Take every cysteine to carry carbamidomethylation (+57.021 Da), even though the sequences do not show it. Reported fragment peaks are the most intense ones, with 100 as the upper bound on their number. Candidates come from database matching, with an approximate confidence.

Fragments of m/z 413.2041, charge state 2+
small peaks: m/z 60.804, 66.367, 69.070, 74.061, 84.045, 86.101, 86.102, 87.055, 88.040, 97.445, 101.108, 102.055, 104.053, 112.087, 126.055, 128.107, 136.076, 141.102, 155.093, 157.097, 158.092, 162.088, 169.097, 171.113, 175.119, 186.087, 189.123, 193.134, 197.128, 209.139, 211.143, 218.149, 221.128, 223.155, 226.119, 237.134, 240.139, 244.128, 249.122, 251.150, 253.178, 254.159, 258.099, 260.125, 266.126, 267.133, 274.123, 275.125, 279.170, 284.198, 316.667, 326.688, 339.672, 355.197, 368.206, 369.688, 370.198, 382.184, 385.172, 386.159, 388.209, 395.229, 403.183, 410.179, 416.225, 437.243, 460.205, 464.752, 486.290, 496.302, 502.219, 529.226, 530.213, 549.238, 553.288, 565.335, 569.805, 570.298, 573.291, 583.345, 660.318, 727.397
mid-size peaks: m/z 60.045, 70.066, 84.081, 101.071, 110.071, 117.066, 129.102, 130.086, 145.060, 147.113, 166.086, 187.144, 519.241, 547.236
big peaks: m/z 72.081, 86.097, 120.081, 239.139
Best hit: SGQHHIF (very high)
Mods: none; Molecular formula: C37H52N12O10; Calculated mass: 824.3929 Da; Cleavages seen: 6 of 6; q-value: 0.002; Cleavage: one end was not made by the enzyme
Fragment matches:
m/z 60.045: a1+
m/z 84.045: Imm-Q-NH3
m/z 86.097: Imm-L/I
m/z 101.071: Imm-Q
m/z 110.071: Imm-H
m/z 117.066: a2+
m/z 120.081: Imm-F
m/z 145.060: b2+
m/z 166.086: y1+
m/z 274.123: b5++
m/z 279.170: y2+
m/z 369.688: y6++
m/z 382.184: a4+
m/z 388.209: HHI internal
m/z 403.183: QHH internal
m/z 410.179: b4+
m/z 416.225: y3+
m/z 460.205: GQHH internal
m/z 519.241: a5+
m/z 529.226: b5-H2O+
m/z 530.213: b5-NH3+
m/z 547.236: b5+
m/z 553.288: y4+
m/z 660.318: b6+

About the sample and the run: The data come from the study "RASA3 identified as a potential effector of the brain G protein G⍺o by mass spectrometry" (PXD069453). Organism of origin: Mus musculus. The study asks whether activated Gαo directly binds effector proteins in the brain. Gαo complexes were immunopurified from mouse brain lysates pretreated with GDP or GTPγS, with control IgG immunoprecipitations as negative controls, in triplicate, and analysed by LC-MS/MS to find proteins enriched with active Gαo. The sample: material: whole brain lysate immunoprecipitate; treatment: control IgG IP; extract: gel plug in-gel tryptic digest. Proteins were subjected to digestion with trypsin. Measured on Q Exactive Plus (HCD).